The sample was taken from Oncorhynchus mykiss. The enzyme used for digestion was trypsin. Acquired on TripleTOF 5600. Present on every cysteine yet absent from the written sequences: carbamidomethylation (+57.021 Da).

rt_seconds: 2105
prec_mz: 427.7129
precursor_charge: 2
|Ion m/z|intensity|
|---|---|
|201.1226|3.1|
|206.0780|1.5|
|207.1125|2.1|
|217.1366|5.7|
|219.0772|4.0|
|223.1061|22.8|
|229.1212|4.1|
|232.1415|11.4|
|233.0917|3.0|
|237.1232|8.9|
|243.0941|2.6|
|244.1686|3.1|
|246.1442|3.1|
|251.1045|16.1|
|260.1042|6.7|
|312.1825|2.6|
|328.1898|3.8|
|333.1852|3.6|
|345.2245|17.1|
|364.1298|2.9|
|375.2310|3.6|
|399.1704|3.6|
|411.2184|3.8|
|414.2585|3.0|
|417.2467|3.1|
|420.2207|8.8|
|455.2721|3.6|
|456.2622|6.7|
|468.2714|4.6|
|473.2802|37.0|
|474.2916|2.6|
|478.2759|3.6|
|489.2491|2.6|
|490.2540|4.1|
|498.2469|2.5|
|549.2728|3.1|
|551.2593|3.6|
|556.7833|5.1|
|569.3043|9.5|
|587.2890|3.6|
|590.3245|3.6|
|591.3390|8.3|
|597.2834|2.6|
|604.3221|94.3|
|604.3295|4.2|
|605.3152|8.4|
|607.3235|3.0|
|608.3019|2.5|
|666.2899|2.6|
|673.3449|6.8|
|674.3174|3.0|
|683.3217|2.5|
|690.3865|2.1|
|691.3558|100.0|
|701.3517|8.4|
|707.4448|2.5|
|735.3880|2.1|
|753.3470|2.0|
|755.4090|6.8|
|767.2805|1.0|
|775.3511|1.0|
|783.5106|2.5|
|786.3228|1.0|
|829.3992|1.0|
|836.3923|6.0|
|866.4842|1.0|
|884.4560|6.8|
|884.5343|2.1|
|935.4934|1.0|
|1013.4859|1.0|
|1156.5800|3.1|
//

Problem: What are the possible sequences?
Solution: YSMQLGR 99%

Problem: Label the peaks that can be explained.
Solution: 223.1061 = a2, 232.1415 = y2, 233.0917 = b2-18, 251.1045 = b2, 260.1042 = int(MQ), 345.2245 = y3, 364.1298 = b3-18, 455.2721 = y4-18, 456.2622 = y4-17, 473.2802 = y4, 587.2890 = y5-17, 604.3221 = y5, 673.3449 = y6-18, 674.3174 = y6-17, 691.3558 = y6

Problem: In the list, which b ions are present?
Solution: b2.

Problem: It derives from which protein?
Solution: Keratin, type I cytoskeletal 13 (krt13, Q8JFQ6), residues 368 to 374; the same sequence is also encoded elsewhere (other genes: 15).

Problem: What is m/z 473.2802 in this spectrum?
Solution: The peak at m/z 473.2802 is y4: the last 4 residues (QLGR), charge 1+.

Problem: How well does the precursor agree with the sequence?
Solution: Calc. m/z 427.7131, error -0.4 ppm.